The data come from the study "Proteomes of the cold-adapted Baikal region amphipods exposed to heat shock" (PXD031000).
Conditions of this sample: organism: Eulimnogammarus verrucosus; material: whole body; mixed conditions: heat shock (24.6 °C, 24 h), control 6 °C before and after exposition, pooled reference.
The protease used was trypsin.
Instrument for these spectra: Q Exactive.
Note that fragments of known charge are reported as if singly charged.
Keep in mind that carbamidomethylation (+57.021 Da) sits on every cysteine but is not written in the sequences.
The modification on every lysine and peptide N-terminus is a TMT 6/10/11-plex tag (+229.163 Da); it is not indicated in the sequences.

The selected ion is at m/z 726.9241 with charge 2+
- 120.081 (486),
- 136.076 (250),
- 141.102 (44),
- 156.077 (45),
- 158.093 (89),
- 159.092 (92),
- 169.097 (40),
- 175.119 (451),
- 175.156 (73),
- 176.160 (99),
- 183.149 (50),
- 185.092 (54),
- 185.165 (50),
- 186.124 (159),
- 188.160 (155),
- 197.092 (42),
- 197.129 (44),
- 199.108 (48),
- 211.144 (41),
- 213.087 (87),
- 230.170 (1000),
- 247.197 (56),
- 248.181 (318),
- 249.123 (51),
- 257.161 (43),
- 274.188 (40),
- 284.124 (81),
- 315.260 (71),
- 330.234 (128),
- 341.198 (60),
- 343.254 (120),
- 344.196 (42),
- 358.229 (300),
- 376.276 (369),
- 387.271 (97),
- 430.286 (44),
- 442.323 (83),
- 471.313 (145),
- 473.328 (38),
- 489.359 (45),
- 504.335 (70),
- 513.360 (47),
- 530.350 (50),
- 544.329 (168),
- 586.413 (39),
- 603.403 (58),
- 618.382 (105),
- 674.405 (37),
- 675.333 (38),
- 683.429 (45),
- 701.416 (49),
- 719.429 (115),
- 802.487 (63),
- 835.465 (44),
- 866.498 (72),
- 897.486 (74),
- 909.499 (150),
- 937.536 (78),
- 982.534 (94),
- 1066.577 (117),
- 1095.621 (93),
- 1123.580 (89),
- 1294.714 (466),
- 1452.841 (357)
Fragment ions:
120.08 F immonium
158.09 y1-NH3
175.12 y1
230.17 intact tag
257.16 y2-NH3
274.19 y2
330.23 a1
358.23 b1
387.27 y3
471.31 b2
618.38 b3
701.42 b4-H2O
719.43 b4
835.47 y7
866.50 b5
937.54 b6
982.53 y8
1066.58 b7
1095.62 y9
1452.84 prec
Proposed peptide: QLFTFAELVR (confidence 0.99)
PTMs: only the fixed ones
Precursor error: -0.2 ppm
Cleavages seen: 9 of 9
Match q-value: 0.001